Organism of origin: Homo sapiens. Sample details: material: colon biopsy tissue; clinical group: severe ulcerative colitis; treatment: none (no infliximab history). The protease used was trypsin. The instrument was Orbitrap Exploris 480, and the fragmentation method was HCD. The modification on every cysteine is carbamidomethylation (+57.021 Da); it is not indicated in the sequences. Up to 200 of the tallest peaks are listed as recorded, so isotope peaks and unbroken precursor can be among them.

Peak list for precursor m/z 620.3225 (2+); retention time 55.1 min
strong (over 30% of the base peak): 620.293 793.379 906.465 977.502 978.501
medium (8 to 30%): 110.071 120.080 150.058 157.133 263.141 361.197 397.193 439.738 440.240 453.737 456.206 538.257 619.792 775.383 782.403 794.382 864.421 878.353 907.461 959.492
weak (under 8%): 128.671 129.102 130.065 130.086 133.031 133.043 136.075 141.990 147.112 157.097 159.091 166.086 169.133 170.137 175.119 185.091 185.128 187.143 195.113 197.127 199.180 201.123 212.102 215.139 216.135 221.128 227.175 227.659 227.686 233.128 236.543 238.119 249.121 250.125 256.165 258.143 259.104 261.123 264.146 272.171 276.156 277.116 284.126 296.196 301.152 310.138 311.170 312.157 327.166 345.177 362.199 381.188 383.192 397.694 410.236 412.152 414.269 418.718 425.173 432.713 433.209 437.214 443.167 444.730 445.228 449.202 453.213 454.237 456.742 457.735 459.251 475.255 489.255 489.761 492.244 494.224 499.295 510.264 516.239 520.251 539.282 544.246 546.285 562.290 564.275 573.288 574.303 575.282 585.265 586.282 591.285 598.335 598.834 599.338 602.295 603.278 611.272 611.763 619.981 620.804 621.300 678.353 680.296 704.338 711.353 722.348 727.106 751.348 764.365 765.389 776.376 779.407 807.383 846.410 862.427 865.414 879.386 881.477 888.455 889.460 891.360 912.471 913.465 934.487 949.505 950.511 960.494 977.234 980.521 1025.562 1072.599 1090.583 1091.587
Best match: IGEHTPSALAIM (very strong)
Modifications: none
Molecular formula: C54H90N14O17S
Precursor mass error: -2.0 ppm
From protein: Fructose-bisphosphate aldolase A (ALDOA, P04075)
Residues: 154-165
Neutral mass: 1238.630 Da
Termini: one end was not made by the enzyme
Interpreted peaks:
977.502 b10
978.501 b10 13C
793.379 b8
906.465 b9
263.141 y2
150.058 y1
959.492 b10-H2O
538.257 b5
453.737 b9++
794.382 b8 13C
907.461 b9 13C
110.071 immonium H
397.193 b8++
157.133 internal-AL-CO
185.128 internal-AL
888.455 b9-H2O
489.255 b10++
949.505 a10
960.494 b10-H2O 13C
454.237 b9++ 13C
520.251 b5-H2O
1090.583 b11
157.097 internal-PS-CO
1091.587 b11 13C
397.694 b8++ 13C
722.348 b7
489.761 b10++ 13C
510.264 a5
950.511 a10 13C
889.460 b9-H2O 13C
264.146 y2 13C
425.173 internal-GEHT
765.389 a8
437.214 b4
185.091 internal-PS
704.338 b7-H2O
256.165 internal-ALA
444.730 b9-H2O++